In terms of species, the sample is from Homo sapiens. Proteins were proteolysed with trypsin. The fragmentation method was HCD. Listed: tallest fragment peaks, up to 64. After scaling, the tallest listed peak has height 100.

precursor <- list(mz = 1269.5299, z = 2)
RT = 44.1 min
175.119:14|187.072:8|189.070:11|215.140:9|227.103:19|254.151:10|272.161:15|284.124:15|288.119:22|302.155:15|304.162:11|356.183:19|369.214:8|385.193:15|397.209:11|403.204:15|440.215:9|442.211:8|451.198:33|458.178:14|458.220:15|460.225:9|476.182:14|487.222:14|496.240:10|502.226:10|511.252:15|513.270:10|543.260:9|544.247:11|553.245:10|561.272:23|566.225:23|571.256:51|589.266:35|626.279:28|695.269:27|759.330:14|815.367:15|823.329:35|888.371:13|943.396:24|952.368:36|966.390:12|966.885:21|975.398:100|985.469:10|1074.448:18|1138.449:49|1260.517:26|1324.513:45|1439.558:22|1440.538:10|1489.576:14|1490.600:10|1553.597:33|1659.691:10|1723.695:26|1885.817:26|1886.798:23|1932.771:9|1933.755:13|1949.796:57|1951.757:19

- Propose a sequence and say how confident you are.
  1. MGLTGEPEGLNDGEWEQEDM[Oxidation]ER (prob. 99%)

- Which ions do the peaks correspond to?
  y1+ 175.119; y2+ 304.162; y3+ 451.198; y4+ 566.225; y5+ 695.269; y6+ 823.329; y7+ 952.368; y8+ 1138.449; y10+ 1324.513; y11+ 1439.558; y12+ 1553.597; y14+ 1723.695; y16+ 1949.796; y16++ 975.398; b2+ 189.070; b3+ 302.155; b4+ 403.204; b5+ 460.225; b6+ 589.266; b8+ 815.367; b10+ 985.469; y4-CH4SO+ 502.226; y6-CH4SO+ 759.330; y7-CH4SO+ 888.371; y8-CH4SO+ 1074.448; y14-CH4SO+ 1659.691; y16-NH3+ 1932.771; y16-CH4SO++ 943.396; y16-H2O++ 966.390; y16-NH3++ 966.885; b4-H2O+ 385.193; b5-H2O+ 442.211; b6-H2O+ 571.256; a6+ 561.272; parent-H2O++ 1260.517; int GE 187.072; int LT 215.140; int EP 227.103; int GLT-H2O 254.151; int GLT 272.161; int GEP 284.124; int TGE 288.119; int PEGL 397.209; int PEGLN 511.252; int PEGLND 626.279

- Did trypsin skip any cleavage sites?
  Count: 0.

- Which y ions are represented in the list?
  y1, y2, y3, y4, y5, y6, y7, y8, y10, y11, y12, y14 and y16.

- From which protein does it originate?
  Rho guanine nucleotide exchange factor 35 (ARHGEF35, A5YM69), residues 291 to 312; it is shared, with other genes numbering 1.